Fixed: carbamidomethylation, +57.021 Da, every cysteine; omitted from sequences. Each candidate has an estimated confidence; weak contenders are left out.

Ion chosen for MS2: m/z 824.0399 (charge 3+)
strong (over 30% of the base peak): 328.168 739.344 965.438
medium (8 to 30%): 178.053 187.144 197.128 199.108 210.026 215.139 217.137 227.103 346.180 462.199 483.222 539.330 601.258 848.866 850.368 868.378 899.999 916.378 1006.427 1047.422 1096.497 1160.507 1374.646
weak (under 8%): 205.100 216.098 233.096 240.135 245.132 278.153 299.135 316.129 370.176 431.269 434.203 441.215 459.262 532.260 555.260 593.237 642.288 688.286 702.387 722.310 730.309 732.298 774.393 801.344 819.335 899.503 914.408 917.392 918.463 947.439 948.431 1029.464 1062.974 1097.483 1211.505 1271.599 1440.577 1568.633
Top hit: ITMIWEKQNDDMPEPSNYMK, probability 99%
Mods: none
Molecular formula: C107H164N26O35S3
Error: -1.4 ppm
Share of listed intensity explained: 69%
Source protein: MLP-like protein 328 (MLP328, Q9ZVF3)
Residues: 116-135
Organism: Arabidopsis thaliana
Observed mass: 2469.098 Da
Stretches of unproven order: I1-T2, W5-E6, N9-D10, M19-K20
Labelled peaks:
278.153	y2
441.215	y3
555.260	y4
642.288	y5
739.344	y6
370.176	y6^2
868.378	y7
965.438	y8
483.222	y8^2
1211.505	y10
1440.577	y12
1568.633	y13
848.866	y14^2
1006.427	y16^2
1062.974	y17^2
215.139	b2
346.180	b3
459.262	b4
774.393	b6
1374.646	b11
722.310	y6-NH3
850.368	y7-H2O
197.128	b2-H2O
328.168	b3-H2O
187.144	a2
431.269	a4
199.108	PE-CO internal
205.100	TM-CO internal
217.137	MI-CO internal
227.103	PE internal
233.096	TM internal
245.132	MI internal
299.135	PSN internal
316.129	WE internal
462.199	PSNY internal
532.260	TMIW internal
593.237	PSNYM internal

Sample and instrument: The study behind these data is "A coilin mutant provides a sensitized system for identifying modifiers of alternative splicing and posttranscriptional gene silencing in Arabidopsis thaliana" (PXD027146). The sample is from Arabidopsis thaliana. Protease: trypsin. Which instrument and fragmentation? Q Exactive and HCD.